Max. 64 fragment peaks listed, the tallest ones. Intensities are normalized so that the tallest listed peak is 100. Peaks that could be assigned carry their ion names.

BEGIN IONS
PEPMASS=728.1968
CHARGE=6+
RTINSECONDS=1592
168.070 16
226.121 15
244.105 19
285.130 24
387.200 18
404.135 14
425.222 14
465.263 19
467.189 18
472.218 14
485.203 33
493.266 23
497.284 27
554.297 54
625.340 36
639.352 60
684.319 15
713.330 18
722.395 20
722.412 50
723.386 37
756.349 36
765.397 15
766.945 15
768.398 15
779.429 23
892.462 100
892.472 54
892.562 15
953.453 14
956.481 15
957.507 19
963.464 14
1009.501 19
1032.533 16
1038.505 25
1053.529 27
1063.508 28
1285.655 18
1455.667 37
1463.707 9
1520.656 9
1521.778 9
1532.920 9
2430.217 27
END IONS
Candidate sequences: not identified
Observed mass: 4363.137 Da

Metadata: The sample was taken from Mus musculus. Experimental condition: strain: C57BL/6J; material: periodontal ligament, mesial side (compression); treatment: none (contralateral control molar); time: 14 days. The peptides come from proteins digested with trypsin. Mass spectrometer used: TripleTOF 5600.